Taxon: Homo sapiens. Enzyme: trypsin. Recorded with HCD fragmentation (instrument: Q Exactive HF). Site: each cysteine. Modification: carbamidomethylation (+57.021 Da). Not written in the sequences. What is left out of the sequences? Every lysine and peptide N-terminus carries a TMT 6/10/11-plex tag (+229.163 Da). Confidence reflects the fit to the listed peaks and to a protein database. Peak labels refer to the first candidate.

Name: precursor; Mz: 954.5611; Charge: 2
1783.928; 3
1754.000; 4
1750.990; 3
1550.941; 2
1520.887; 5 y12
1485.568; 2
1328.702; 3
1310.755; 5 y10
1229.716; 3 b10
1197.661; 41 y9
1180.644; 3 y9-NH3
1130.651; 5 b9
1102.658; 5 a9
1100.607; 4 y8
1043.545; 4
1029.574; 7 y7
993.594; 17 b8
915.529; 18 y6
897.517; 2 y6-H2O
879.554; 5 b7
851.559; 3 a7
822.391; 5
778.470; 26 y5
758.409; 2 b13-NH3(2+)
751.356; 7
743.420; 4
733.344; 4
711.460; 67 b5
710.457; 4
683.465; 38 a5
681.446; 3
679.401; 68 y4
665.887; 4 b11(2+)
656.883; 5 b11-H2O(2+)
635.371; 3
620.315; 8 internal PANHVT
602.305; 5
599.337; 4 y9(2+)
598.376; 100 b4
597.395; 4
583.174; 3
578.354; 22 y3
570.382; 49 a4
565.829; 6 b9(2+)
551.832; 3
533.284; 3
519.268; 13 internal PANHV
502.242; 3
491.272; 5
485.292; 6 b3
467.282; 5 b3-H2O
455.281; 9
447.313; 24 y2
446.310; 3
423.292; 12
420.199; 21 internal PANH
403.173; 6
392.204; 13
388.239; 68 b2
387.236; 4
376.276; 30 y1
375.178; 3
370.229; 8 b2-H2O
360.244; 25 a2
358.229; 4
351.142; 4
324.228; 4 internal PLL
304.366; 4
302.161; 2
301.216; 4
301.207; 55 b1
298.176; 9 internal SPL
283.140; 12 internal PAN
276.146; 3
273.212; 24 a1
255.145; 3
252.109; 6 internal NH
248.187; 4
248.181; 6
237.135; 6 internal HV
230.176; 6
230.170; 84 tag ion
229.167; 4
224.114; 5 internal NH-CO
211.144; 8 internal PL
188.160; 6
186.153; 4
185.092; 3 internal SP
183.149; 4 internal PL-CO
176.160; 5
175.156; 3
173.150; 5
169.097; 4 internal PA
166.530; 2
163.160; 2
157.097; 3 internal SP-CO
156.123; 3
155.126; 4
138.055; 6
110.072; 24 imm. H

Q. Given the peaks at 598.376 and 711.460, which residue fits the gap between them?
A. Between the peaks lies a gap of 113.084, matching leucine or isoleucine (L/I), for which the residue mass is 113.084.

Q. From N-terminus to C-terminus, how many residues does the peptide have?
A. Its length is 14 residues.

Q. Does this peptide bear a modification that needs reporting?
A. None.

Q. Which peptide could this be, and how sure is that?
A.
  ASPLLPANHVTMAK, 99%

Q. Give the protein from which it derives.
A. Isoleucine--tRNA ligase, mitochondrial (IARS2, Q9NSE4), residues 373 to 386.

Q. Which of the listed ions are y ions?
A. y1, y2, y3, y4, y5, y6, y7, y8, y9, y10 and y12.